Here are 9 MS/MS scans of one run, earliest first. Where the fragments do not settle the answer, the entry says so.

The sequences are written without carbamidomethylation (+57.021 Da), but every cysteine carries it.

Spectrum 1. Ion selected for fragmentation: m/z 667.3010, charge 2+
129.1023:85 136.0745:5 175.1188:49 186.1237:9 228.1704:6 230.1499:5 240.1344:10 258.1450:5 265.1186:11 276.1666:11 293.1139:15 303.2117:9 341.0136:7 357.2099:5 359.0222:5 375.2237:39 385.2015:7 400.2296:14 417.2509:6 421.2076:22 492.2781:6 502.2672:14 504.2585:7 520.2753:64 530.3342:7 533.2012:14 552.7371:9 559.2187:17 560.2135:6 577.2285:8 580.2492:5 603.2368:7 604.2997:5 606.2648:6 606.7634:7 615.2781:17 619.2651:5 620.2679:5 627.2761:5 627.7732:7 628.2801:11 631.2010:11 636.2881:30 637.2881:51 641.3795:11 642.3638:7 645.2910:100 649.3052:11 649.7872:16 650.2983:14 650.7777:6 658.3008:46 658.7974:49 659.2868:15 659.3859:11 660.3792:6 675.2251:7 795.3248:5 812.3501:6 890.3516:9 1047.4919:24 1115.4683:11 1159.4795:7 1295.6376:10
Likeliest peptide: TKYEDEINKR plus a calcium ion in place of two protons (+37.947 Da), site not determined
Chance of being right: 90%
Peaks accounted for: 136.0745 is imm(Y) | 175.1188 is y1+ | 230.1499 is b2+ | 303.2117 is y2+ | 400.2296 is y3-NH3+ | 417.2509 is y3+ | 421.2076 is internal KYE | 530.3342 is y4+ | 552.7371 is y8++ | 580.2492 is b9++ | 619.2651 is b5-H2O+ | 620.2679 is b5-NH3+ | 637.2881 is b5+ | 658.3008 is precursor-H2O++ | 658.7974 is precursor-NH3++ | 795.3248 is y6-NH3+ | 812.3501 is y6+ | 1159.4795 is b9+

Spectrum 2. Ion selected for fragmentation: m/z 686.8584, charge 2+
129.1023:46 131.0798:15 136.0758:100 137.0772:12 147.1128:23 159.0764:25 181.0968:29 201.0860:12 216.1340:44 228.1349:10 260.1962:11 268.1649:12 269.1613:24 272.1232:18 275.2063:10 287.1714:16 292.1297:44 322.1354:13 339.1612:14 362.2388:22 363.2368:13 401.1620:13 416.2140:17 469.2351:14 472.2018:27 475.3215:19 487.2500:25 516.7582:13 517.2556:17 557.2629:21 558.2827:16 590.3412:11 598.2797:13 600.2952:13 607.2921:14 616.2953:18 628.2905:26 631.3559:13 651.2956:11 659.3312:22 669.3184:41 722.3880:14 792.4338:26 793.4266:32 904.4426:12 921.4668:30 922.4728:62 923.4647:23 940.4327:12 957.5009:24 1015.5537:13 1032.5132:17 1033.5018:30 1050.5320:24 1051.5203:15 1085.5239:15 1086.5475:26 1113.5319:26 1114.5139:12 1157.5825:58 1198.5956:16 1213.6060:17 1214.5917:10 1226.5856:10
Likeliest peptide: SKAEAEALYQIK, carrying a sodium ion in place of a proton (+21.982 Da) at an undetermined site
Chance of being right: 90%
Organism: Bos taurus
Peaks accounted for: 129.1023 is y1-H2O+ | 136.0758 is imm(Y) | 137.0772 is imm(Y) 13C | 147.1128 is y1+ | 216.1340 is b2+ | 260.1962 is y2+ | 269.1613 is b3-H2O+ | 272.1232 is internal AEA | 287.1714 is b3+ | 416.2140 is b4+ | 487.2500 is b5+ | 557.2629 is b10++ | 957.5009 is y8+ | 1086.5475 is y9+ | 1157.5825 is y10+

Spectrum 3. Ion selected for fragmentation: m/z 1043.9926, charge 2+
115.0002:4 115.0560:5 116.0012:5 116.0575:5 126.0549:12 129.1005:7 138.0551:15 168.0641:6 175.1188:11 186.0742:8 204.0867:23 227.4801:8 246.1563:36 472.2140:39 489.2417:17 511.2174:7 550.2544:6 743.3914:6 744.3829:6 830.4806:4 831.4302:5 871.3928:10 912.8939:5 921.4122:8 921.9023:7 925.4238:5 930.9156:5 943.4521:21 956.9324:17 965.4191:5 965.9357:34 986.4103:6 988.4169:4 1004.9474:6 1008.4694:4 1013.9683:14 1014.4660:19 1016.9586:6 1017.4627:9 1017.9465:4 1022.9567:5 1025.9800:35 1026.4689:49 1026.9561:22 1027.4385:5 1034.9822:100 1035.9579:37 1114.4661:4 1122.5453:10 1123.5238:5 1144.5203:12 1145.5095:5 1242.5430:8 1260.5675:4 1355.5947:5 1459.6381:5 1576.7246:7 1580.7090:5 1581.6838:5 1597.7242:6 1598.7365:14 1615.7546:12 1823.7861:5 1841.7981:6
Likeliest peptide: RAEDGSVIDYELIDQDAR and a sodium ion in place of a proton (+21.982 Da), position not fixed by the fragments
Chance of being right: 40%
Peaks accounted for: 175.1188 is y1+ | 246.1563 is y2+ | 472.2140 is b4+ | 489.2417 is y4+ | 912.8939 is b16-NH3++ | 921.4122 is b16++ | 921.9023 is y16-NH3++ | 943.4521 is b9+ | 956.9324 is b17++ | 965.9357 is y17++ | 1034.9822 is precursor-H2O++ | 1144.5203 is y9+ | 1355.5947 is y11-NH3+ | 1580.7090 is b14-H2O+ | 1598.7365 is b14+ | 1615.7546 is y14+ | 1823.7861 is b16-H2O+ | 1841.7981 is b16+

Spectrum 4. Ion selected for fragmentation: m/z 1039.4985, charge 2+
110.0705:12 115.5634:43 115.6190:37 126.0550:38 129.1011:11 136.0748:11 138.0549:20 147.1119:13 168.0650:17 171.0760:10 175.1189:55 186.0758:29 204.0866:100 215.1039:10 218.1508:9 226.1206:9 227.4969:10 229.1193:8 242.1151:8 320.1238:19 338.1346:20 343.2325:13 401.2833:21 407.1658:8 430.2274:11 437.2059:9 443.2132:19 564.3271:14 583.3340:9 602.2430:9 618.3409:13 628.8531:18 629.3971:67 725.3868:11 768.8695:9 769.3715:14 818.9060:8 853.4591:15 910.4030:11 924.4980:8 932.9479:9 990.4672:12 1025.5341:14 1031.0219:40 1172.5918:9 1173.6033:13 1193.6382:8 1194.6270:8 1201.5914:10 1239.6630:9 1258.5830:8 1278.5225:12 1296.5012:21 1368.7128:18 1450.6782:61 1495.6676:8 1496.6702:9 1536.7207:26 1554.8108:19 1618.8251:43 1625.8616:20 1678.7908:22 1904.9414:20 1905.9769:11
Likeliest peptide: VDIDVPDVDVHGPDWHLK with a sodium ion in place of a proton (+21.982 Da); the site is not settled
Chance of being right: 40%
Peaks accounted for: 110.0705 is imm(H) | 129.1011 is y1-H2O+ | 147.1119 is y1+ | 215.1039 is b2+ | 443.2132 is b4+ | 583.3340 is y4+ | 768.8695 is y13++ | 769.3715 is y13++ 13C | 1495.6676 is b14+ | 1496.6702 is b14+ 13C | 1536.7207 is y13+

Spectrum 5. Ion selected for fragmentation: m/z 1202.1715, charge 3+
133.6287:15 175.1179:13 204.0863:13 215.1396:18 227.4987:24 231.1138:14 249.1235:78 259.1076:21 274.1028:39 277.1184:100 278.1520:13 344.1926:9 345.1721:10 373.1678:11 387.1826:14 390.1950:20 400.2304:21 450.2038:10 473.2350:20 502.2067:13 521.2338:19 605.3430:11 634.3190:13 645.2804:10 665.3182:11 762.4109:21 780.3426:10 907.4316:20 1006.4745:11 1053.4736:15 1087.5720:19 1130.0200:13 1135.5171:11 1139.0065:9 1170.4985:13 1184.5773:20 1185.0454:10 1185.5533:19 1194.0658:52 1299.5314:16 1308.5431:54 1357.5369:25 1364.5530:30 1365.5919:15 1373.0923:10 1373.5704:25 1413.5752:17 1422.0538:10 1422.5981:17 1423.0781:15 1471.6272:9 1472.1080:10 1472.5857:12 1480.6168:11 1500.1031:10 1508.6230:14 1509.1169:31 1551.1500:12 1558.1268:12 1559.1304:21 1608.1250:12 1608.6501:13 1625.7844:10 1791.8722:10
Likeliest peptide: EFITGDVEPTDAESEWHS[Phospho]ETEEEDKLAGDMK
Chance of being right: 50%
Runners-up: EFITGDVEPTDAES[Phospho]EWHSETEEEDKLAGDMK [40%]
The fragments leave the site open.
Organism: Bos taurus
Peaks accounted for, taking the likeliest candidate: 215.1396 is internal IT | 249.1235 is a2+ | 259.1076 is b2-H2O+ | 274.1028 is internal TGD | 277.1184 is b2+ | 278.1520 is y2+ | 373.1678 is internal EDK | 387.1826 is internal ITGD | 390.1950 is b3+ | 450.2038 is y4+ | 473.2350 is b4-H2O+ | 521.2338 is y5+ | 634.3190 is y6+ | 645.2804 is b6-H2O+ | 762.4109 is y7+ | 1006.4745 is y9+ | 1135.5171 is y10+ | 1308.5431 is y23-H3PO4++ | 1357.5369 is y23++ | 1364.5530 is b23++ | 1365.5919 is y12+ | 1373.0923 is y24-H3PO4++ | 1413.5752 is y24-NH3++ | 1422.0538 is b24++ | 1422.5981 is y25-H3PO4++ | 1471.6272 is y25++ | 1508.6230 is y27-H3PO4++ | 1509.1169 is y27-H3PO4++ 13C | 1559.1304 is y28-H3PO4++ | 1608.1250 is y28++

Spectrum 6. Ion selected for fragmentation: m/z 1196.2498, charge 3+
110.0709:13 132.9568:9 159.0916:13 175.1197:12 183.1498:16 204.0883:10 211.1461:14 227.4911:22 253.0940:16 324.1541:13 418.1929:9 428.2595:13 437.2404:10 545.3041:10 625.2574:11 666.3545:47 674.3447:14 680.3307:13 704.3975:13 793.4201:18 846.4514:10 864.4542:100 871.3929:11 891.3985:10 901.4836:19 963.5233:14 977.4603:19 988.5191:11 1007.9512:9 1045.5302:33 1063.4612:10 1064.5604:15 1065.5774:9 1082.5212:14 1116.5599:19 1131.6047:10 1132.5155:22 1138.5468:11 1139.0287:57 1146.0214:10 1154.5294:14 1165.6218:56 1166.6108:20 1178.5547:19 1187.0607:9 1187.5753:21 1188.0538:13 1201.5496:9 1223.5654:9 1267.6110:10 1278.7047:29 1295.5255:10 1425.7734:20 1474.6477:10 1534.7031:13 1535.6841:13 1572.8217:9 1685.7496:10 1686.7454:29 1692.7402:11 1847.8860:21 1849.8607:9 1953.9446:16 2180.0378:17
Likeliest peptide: HDKEGLLSMANAGSNTN[Deamidated]GSQFFITTVPTPHLDGK at M+1
Chance of being right: 75%
Runners-up: HDKEGLLSMANAGSN[Deamidated]TNGSQFFITTVPTPHLDGK at M+1 [15%]
Organism: Bos taurus
Peaks accounted for, taking the likeliest candidate: 110.0709 is imm(H) | 253.0940 is b2+ | 666.3545 is y6+ | 680.3307 is b6+ | 793.4201 is b7+ | 846.4514 is y8-H2O+ | 864.4542 is y8+ | 871.3929 is b17++ | 891.3985 is b18-NH3++ | 963.5233 is y9+ | 1064.5604 is y10+ | 1082.5212 is b10+ | 1154.5294 is b22++ | 1165.6218 is y11+ | 1178.5547 is b11-H2O+ | 1187.0607 is y23-NH3++ | 1267.6110 is b12+ | 1278.7047 is y12+ | 1425.7734 is y13+ | 1572.8217 is y14+

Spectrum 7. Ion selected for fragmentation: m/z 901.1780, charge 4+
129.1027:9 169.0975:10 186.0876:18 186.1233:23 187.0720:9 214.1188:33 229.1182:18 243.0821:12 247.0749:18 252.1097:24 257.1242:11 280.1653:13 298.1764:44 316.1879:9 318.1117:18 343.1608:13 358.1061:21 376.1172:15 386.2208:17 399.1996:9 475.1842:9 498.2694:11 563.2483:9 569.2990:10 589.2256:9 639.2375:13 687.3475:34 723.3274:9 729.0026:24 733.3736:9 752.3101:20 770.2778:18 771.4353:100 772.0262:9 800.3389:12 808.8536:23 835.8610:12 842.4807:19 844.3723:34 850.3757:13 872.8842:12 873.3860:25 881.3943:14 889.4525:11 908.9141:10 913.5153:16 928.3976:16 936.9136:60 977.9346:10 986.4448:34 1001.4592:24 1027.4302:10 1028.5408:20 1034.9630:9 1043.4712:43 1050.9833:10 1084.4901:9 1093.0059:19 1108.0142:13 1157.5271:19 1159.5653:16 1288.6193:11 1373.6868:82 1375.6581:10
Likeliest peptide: KN[Deamidated]HEEEMKEFSNQLAGQVNVEMDAAPAVDLTR
Chance of being right: 40%
Runners-up: KNHEEEMKEFSN[Deamidated]QLAGQVNVEMDAAPAVDLTR [40%]; KNHEEEMKEFSNQ[Deamidated]LAGQVNVEMDAAPAVDLTR [5%]
The fragments leave the site open.
Organism: Bos taurus
Peaks accounted for, taking the likeliest candidate: 186.1233 is y3-H2O++ | 257.1242 is internal AGQ | 318.1117 is internal MDA | 343.1608 is b8+++ | 358.1061 is internal EMD-H2O | 376.1172 is internal EMD | 386.2208 is y7++ | 399.1996 is internal GQVN | 475.1842 is internal VEMD | 771.4353 is y7+ | 772.0262 is b20+++ | 842.4807 is y8+ | 873.3860 is b14++ | 908.9141 is b15++ | 913.5153 is y9+ | 1001.4592 is b17++ | 1028.5408 is y10+ | 1050.9833 is b18++ | 1108.0142 is b19++ | 1157.5271 is b20++ | 1159.5653 is y11+ | 1288.6193 is y12+

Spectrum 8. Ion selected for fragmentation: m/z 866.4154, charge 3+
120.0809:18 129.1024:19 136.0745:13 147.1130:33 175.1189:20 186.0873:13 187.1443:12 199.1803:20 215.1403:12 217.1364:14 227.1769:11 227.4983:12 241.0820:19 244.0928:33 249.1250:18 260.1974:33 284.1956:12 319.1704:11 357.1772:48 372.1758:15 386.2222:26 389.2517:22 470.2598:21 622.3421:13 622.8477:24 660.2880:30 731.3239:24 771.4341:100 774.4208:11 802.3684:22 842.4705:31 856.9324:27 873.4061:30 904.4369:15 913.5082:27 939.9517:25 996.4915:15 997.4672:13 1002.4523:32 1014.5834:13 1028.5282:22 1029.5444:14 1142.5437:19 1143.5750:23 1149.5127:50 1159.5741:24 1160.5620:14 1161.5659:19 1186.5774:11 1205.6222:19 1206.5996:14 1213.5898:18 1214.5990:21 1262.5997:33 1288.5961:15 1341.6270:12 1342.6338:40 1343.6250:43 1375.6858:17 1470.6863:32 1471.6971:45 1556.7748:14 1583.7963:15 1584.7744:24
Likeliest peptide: EFSNQLAGQVNVEMDAAPAVDLTR with a sodium ion in place of a proton (+21.982 Da); the site is not settled
Chance of being right: 40%
Peaks accounted for: 120.0809 is imm(F) | 175.1189 is y1+ | 249.1250 is a2+ | 386.2222 is y7++ | 389.2517 is y3+ | 771.4341 is y7+ | 842.4705 is y8+ | 904.4369 is y17++ | 913.5082 is y9+ | 939.9517 is y18++ | 996.4915 is y19++ | 1028.5282 is y10+ | 1142.5437 is y11-NH3+ | 1159.5741 is y11+

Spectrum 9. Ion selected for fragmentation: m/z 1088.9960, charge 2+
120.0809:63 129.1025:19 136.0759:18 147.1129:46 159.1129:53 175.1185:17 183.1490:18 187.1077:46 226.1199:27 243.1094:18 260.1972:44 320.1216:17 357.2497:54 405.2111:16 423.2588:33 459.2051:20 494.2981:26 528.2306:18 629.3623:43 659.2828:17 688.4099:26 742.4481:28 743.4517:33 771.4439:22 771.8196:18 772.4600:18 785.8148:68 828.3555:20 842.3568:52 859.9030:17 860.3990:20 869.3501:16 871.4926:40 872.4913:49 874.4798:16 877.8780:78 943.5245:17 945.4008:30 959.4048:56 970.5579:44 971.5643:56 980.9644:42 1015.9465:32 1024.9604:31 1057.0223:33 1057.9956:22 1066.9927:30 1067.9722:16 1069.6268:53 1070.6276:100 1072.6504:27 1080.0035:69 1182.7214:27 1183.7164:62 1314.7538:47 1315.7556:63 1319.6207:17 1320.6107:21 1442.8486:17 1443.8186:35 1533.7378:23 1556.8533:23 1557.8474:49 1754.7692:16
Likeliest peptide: TDLEMQIESLNEELAYLK with a calcium ion in place of two protons (+37.947 Da); the site is not settled
Chance of being right: 40%
Peaks accounted for: 129.1025 is y1-H2O+ | 136.0759 is imm(Y) | 147.1129 is y1+ | 260.1972 is y2+ | 423.2588 is y3+ | 459.2051 is b4+ | 494.2981 is y4+ | 859.9030 is y14++ | 860.3990 is y14++ 13C | 980.9644 is y16++ | 1080.0035 is precursor-H2O++

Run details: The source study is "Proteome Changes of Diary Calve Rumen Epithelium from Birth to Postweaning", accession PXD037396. The sample material stems from Bos taurus. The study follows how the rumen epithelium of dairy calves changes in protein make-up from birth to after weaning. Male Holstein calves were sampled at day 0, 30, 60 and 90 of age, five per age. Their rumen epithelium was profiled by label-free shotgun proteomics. Sample conditions: strain: Holstein; material: rumen epithelium. Proteins were cut into peptides with trypsin. Spectra from Q Exactive HF, fragmentation method HCD.